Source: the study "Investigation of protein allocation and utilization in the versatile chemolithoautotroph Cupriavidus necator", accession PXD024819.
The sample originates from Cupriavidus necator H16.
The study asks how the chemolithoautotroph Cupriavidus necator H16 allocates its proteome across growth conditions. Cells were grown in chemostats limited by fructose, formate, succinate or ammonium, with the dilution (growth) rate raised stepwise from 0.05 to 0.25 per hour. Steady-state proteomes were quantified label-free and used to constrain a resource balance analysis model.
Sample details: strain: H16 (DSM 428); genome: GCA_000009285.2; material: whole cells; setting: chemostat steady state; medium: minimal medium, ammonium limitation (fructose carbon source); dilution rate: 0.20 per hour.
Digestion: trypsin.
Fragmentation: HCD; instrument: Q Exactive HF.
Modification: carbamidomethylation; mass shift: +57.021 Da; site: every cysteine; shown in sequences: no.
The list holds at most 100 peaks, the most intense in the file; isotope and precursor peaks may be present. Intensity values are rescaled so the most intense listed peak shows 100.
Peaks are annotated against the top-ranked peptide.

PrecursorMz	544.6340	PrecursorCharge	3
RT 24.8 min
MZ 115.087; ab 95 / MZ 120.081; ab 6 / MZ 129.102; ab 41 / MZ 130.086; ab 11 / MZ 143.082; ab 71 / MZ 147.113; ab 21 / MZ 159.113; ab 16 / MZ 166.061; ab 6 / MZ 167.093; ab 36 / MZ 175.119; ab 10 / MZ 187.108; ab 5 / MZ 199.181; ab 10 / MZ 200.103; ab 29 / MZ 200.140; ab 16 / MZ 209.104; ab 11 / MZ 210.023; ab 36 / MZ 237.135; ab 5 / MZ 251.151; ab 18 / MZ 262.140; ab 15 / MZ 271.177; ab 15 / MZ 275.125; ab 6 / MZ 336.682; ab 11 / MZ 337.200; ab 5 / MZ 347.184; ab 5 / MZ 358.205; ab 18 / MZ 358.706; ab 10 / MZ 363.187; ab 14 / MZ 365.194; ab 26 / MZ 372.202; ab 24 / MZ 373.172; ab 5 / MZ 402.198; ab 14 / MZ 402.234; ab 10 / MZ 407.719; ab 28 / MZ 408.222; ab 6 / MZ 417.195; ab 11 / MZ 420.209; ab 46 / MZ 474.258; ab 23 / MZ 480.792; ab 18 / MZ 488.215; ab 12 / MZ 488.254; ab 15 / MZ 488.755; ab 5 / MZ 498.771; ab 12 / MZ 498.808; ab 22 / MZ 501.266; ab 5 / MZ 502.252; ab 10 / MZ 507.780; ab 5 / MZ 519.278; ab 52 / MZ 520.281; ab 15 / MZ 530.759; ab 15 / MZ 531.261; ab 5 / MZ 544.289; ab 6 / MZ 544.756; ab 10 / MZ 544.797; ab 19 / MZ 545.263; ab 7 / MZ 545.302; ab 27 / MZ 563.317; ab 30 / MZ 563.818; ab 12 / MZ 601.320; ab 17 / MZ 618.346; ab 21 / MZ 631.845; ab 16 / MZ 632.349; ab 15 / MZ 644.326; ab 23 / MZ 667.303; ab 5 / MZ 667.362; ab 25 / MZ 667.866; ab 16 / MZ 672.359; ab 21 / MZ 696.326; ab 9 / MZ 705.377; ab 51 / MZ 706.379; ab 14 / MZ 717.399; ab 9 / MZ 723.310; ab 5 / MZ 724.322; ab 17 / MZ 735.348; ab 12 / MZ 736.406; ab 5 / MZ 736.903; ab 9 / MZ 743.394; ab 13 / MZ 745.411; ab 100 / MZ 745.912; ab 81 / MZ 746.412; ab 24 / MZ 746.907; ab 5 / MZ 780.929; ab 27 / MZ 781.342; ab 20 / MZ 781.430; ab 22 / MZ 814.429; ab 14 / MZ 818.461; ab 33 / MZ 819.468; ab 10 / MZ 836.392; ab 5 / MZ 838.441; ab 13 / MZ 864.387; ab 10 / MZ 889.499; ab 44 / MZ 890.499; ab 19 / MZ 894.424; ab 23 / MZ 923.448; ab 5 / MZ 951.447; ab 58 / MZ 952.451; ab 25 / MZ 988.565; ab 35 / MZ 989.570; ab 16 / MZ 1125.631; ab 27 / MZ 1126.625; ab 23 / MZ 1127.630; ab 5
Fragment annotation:
147.11,y1 +K
262.14,y2 +D
363.19,y3 +T
420.21,y4 +G
519.28,y5 +V
618.35,y6 +V
705.38,y7 +S
818.46,y8 +L
889.50,y9 +A
988.57,y10 +V
1125.63,y11 +H
563.32,y11^2
631.85,y12^2 +H
667.36,y13^2 +A
745.41,y15^2 +GV
780.93,y16^2 +A
143.08,b2 +AA
200.10,b3 +G
644.33,b7
743.39,b8 +V
372.20,b8^2
814.43,b9 +A
407.72,b9^2
507.78,b11^2 +LS
129.10,y1-H2O
130.09,y1-NH3
402.20,y4-H2O
501.27,y5-H2O
502.25,y5-NH3
601.32,y6-NH3
736.41,y15-H2O^2
736.90,y15-NH3^2
498.77,b11-H2O^2
115.09,a2
159.11,internal SV-CO
187.11,internal SV
209.10,internal AH
237.14,internal HV
275.13,internal HH
365.19,internal GVAH
373.17,internal VGTD
408.22,b9^2 isotope
520.28,y5 isotope
563.82,y11^2 isotope
632.35,y12^2 isotope
667.87,y13^2 isotope
706.38,y7 isotope
745.91,y15^2 isotope
746.41,y15^2 2nd isotope
746.91,y15^2 3rd isotope
781.43,y16^2 isotope
819.47,y8 isotope
890.50,y9 isotope
989.57,y10 isotope
1126.63,y11 isotope
1127.63,y11 2nd isotope
Possible sequences:
1) AAGVAHHVALSVVGTDK (confidence 0.99)
Calculated monoisotopic mass: 1630.8791 Da
Mass error: +0.7 ppm
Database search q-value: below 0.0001
Species: Cupriavidus necator
Observed mass: 1630.880 Da
Order not shown by the fragments: none